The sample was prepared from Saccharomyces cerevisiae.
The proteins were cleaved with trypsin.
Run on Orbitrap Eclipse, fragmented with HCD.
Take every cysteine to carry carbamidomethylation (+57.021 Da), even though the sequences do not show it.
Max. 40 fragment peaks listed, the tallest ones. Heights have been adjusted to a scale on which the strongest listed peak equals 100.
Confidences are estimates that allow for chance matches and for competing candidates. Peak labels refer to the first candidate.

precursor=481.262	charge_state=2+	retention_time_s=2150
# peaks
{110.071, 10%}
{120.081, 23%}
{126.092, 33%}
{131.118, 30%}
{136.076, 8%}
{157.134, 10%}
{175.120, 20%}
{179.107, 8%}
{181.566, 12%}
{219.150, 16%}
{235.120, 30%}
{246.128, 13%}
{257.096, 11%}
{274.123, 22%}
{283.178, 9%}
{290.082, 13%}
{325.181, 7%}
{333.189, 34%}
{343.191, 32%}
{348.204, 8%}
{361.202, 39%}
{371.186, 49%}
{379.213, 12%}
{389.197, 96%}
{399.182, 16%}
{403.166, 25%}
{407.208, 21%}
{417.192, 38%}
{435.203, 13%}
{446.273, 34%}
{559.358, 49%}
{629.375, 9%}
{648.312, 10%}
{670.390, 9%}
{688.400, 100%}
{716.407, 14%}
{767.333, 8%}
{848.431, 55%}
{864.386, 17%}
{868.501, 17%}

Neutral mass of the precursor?
The m/z less the proton mass (1.00728), all multiplied by 2, is 960.509 Da.

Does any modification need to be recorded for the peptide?
Modifications to report: none.

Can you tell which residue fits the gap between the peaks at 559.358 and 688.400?
The spacing of 129.042 matches glutamate (E), whose residue mass is 129.043.

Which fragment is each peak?
175.12 y1 +R, 333.19 y3 +GT, 446.27 y4 +I, 559.36 y5 +L, 688.40 y6 +E, 848.43 y7 +C, 274.12 b2 +LC, 403.17 b3 +E, 670.39 y6-H2O, 246.13 a2

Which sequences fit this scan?
LCELIGTR - secure

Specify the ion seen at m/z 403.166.
What appears at m/z 403.166 is b3, namely the first 3 residues (LCE), charge 1+.